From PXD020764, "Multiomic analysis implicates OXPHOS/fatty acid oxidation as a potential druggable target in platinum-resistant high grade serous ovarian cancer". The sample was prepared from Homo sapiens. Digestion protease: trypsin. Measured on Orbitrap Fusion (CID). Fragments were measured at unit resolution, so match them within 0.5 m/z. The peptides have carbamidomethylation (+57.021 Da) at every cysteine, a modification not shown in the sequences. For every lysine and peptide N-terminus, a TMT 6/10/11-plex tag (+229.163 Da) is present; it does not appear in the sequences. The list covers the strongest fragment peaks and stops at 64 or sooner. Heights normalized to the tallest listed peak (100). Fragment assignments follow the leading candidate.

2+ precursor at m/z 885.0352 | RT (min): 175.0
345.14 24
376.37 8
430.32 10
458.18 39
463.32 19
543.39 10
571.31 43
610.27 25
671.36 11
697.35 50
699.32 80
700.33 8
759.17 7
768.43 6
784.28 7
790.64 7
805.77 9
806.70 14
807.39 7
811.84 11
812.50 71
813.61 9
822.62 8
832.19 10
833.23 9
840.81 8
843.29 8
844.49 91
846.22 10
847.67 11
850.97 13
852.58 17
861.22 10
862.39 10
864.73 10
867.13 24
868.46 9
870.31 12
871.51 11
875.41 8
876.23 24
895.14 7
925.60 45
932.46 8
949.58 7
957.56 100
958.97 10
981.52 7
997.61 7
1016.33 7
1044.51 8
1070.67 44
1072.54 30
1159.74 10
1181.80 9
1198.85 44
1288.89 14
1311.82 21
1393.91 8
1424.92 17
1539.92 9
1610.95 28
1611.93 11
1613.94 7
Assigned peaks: y1 (376.37); y2 (463.32); y3 (610.27); y4 (697.35); y5 (844.49); y6 (957.56); y7 (1070.67); y8 (1198.85); y9 (1311.82); y10 (1424.92); b1 (345.14); b2 (458.18); b3 (571.31); b4 (699.32); b5 (812.50); b6 (925.60); b7 (1072.54); b8 (1159.74); b10 (1393.91); b9-H2O (1288.89); a2 (430.32); a3 (543.39); a4 (671.36); prec-H2O^2 (876.23); b4 M+1 (700.33); b5 M+1 (813.61)
Putative peptide: DLLQIIFSFSK - 99%
PTMs: only the fixed ones | Chemical formula: C79[13C]8H139N15[15N]2O21 | Precursor error: +1.0 ppm | Matched intensity: 69% | Backbone bonds with an ion: 10 of 10 | Protein's organism: Homo sapiens | Neutral mass: 1768.056 Da